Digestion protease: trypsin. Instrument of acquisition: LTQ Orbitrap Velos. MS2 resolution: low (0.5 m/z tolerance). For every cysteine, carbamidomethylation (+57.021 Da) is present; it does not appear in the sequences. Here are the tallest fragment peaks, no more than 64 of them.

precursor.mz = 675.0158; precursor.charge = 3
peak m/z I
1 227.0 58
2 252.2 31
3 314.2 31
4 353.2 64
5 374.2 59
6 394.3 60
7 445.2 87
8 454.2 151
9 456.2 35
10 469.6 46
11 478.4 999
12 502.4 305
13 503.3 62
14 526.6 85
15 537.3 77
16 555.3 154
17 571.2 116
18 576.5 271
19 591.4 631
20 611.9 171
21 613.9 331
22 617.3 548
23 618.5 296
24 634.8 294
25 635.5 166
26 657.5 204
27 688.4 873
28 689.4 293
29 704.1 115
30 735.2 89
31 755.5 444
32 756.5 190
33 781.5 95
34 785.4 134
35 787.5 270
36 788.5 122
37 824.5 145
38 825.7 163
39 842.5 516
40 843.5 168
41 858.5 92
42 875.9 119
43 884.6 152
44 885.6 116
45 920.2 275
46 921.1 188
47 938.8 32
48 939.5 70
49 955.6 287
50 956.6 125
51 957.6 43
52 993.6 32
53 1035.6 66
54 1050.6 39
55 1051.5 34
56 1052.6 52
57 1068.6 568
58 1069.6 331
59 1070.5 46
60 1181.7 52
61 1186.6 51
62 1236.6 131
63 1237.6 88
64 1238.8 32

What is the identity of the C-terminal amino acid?
K = lysine.

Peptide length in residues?
Peptide length = 21 residues.

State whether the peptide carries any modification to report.
Modifications to report: none.

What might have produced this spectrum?
ALPATTEASPEPAVADGAVQK - 0.99

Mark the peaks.
b(4)+ (353.2), y(3)+ (374.2), y(8)++ (394.3), y(4)+ (445.2), b(5)+ (454.2), y(10)++ (478.4), y(5)+ (502.4), y(5)+ M+1 (503.3), b(6)-H2O+ (537.3), b(6)+ (555.3), y(12)++ (591.4), y(6)+ (617.3), y(13)++ (634.8), y(7)+ (688.4), y(7)+ M+1 (689.4), b(15)++ (704.1), y(15)++ (735.2), b(8)+ (755.5), b(8)+ M+1 (756.5), y(16)++ (785.4), y(8)+ (787.5), y(8)+ M+1 (788.5), b(9)-H2O+ (824.5), b(18)++ (825.7), b(9)+ (842.5), b(9)+ M+1 (843.5), y(9)+ (858.5), y(19)++ (920.2), b(10)+ (939.5), y(10)+ (955.6), y(10)+ M+1 (956.6), b(11)-H2O+ (1050.6), b(11)+ (1068.6), b(11)+ M+1 (1069.6), y(12)+ (1181.7), b(13)+ (1236.6), b(13)+ M+1 (1237.6)

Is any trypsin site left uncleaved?
None present.

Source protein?
Uncharacterized protein (D5086_005058, A0ACC4CUB8), residues 369 to 389; number of other genes with the same peptide: 1.

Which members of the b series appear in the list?
b4, b5, b6, b8, b9, b10, b11, b13, b15 and b18.